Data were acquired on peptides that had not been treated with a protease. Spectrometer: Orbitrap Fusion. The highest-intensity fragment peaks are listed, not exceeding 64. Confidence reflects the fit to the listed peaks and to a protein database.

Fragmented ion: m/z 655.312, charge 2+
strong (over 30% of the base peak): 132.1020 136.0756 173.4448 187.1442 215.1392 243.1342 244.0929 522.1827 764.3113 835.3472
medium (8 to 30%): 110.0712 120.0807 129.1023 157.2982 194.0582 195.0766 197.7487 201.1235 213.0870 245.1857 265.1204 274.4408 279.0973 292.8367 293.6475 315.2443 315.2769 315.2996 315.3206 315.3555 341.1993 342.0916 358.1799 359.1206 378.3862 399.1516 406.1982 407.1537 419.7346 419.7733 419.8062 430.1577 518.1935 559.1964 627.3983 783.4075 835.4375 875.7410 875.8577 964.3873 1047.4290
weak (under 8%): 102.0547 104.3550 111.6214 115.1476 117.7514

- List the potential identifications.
  IEYDQDAETLI (99%)

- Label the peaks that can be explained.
  102.0547,Imm-E
132.1020,y1
136.0756,Imm-Y
215.1392,a2
243.1342,b2
245.1857,y2
359.1206,internal-DQD
406.1982,b3
407.1537,internal-YDQ
430.1577,internal-DQDA
522.1827,internal-YDQD
764.3113,b6
835.3472,b7
964.3873,b8
1047.4290,b9-H2O

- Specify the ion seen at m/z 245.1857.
  m/z: 245.1857 | Ion: y2 | Description: the last 2 residues (LI), charge 1+